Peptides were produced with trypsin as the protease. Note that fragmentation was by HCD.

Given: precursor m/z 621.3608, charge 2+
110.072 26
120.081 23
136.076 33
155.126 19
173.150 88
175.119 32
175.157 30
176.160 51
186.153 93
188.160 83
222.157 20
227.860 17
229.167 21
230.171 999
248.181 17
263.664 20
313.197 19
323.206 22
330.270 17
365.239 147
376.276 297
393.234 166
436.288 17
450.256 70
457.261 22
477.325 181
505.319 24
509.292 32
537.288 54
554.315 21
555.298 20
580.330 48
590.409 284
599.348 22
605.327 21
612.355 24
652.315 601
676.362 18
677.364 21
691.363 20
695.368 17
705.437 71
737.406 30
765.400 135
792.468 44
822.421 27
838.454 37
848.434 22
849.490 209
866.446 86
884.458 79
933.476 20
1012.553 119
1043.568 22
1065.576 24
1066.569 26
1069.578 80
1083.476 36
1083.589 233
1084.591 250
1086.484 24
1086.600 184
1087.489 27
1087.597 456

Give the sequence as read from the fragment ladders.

The precursor at m/z 621.3608 with charge 2+ has a neutral mass of 1240.707 Da.

y series, read from the C-terminus, starting from water plus a proton (19.018):
y1 376.276: +357.258 = K(+229.16)
y2 477.325: +101.049 = T
y3 590.409: +113.084 = L/I
y4 705.437: +115.028 = D
y5 792.468: +87.031 = S
y6 849.490: +57.022 = G
From the last y ion to the intact peptide (MH+): 392.22 = Y with the terminal +229.16

For the b series, read from the N-terminus and start from a proton (1.007):
b1 393.234: +392.227 = Y with the terminal +229.16
b2 450.256: +57.022 = G
b3 537.288: +87.032 = S
b4 652.315: +115.027 = D
b5 765.400: +113.085 = L/I
b6 866.446: +101.046 = T
Mass difference, last b ion to MH+ minus H2O: 357.26 = K(+229.16)

Match = (tmt)-YGSDLTK(tmt), mass (calc.) = 1240.707 Da. Caveat: nothing in these steps tells L from I.

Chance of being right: 0.99
Peak labels:
| m/z | ion |
|---|---|
| 376.276 | y1 |
| 477.325 | y2 |
| 590.409 | y3 |
| 705.437 | y4 |
| 792.468 | y5 |
| 849.490 | y6 |
| 393.234 | b1 |
| 450.256 | b2 |
| 537.288 | b3 |
| 652.315 | b4 |
| 765.400 | b5 |
| 866.446 | b6 |
| 848.434 | b6-18 |
| 365.239 | a1 |
| 509.292 | a3 |
| 737.406 | a5 |
| 838.454 | a6 |
| 612.355 | precursor-18^2 |
| 136.076 | imm. Y |
| 230.171 | whole tag |